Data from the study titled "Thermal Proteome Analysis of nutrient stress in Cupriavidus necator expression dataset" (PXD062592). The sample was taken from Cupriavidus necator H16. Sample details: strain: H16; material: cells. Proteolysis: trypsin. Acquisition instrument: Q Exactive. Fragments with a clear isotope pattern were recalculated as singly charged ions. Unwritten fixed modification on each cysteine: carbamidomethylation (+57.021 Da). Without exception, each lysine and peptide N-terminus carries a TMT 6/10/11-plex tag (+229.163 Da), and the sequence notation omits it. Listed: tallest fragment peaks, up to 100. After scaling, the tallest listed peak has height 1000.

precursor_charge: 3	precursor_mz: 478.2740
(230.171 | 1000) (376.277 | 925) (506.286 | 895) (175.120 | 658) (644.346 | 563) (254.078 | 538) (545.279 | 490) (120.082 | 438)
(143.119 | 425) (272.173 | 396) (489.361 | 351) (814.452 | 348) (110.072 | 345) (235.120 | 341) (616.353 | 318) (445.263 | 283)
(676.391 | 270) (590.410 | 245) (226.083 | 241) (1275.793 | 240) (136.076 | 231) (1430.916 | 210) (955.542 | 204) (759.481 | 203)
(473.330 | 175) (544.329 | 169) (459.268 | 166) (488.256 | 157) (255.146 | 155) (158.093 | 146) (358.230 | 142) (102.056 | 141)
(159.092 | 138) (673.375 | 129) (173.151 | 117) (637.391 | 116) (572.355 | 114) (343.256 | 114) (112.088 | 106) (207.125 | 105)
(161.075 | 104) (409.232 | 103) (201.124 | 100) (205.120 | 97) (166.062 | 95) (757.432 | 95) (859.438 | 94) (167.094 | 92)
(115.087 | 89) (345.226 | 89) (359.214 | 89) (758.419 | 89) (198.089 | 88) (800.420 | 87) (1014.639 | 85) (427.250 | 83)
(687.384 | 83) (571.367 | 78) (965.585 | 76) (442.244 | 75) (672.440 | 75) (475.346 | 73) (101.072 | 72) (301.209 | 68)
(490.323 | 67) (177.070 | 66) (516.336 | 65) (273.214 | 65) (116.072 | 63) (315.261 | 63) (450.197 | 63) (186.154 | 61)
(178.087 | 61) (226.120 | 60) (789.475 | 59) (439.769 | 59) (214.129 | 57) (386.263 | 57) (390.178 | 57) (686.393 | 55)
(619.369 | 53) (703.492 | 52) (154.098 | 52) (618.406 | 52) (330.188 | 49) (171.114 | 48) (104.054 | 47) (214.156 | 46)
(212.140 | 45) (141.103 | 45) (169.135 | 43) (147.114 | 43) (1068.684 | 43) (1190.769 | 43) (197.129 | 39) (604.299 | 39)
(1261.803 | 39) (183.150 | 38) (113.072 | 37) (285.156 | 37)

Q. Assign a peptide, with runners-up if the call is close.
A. EEGVLGLPHPR
Chance of being right: 99%
Alternative assignments: none found

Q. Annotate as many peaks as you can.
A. [(102.056, "immonium E"), (110.072, "immonium H"), (112.088, "immonium R-NH3"), (158.093, "y1-NH3+"), (175.120, "y1+"), (205.120, "y3++"), (230.171, "whole tag"), (255.146, "y2-NH3+"), (272.173, "y2+"), (330.188, "y6-NH3++"), (359.214, "b1+"), (409.232, "y3+"), (488.256, "b2+"), (506.286, "y4+"), (545.279, "b3+"), (616.353, "a4+"), (619.369, "y5+"), (644.346, "b4+"), (676.391, "y6+"), (757.432, "b5+"), (789.475, "y7+"), (814.452, "b6+")]

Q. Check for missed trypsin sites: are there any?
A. None were missed.

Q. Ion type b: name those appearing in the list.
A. b1, b2, b3, b4, b5 and b6.

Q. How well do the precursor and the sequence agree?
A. Expected m/z 478.2752; deviation -2.5 ppm.